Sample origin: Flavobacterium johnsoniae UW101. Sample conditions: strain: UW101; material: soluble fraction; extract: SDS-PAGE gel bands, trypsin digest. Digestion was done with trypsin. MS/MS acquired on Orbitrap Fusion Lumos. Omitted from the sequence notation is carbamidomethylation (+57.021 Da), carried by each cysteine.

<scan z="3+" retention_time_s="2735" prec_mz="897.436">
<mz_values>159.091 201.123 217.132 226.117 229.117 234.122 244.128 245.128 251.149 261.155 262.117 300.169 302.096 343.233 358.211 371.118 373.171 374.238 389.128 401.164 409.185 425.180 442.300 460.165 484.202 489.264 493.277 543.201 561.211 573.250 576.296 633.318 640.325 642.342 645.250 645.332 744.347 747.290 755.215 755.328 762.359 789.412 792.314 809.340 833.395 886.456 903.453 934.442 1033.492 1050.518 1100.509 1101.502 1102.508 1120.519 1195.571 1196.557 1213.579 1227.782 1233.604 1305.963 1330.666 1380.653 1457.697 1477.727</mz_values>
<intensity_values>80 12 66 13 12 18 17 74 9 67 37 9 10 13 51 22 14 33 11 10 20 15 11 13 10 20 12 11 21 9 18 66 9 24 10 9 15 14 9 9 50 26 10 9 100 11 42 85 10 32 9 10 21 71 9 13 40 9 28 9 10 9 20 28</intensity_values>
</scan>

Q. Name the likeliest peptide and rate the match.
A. {"LKGDEVFNFYPFLWTAEGSDINK": "almost certain, 99%"}

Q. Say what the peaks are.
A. Imm-W 159.09; int(EV-CO) 201.12; int(PF-CO) 217.13; int(EV) 229.12; int(FN-CO) 234.12; y2-NH3 244.13; int(PF) 245.13; y2 261.16; int(FN) 262.12; int(LW) 300.17; int(GDE) 302.10; int(PFL) 358.21; y7-NH3²⁺ 373.17; y3 374.24; int(EGSD) 389.13; int(GDEV) 401.16; int(FNF) 409.19; int(NFY) 425.18; y4 489.26; y5 576.30; y6 633.32; b6 642.34; int(PFLWT) 645.33; y7-H2O 744.35; y7 762.36; b7 789.41; y8 833.40; b8 903.45; y9 934.44; b9-NH3 1033.49; b9 1050.52; y10-H2O 1102.51; y10 1120.52; b10-H2O 1195.57; y20²⁺ 1196.56; b10 1213.58; y11 1233.60; b12 1457.70; y13 1477.73

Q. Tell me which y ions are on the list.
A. y2, y3, y4, y5, y6, y7, y8, y9, y10, y11, y13 and y20.

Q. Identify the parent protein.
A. DUF2625 domain-containing protein (Fjoh_4707, A5FAS0), residues 199 to 221.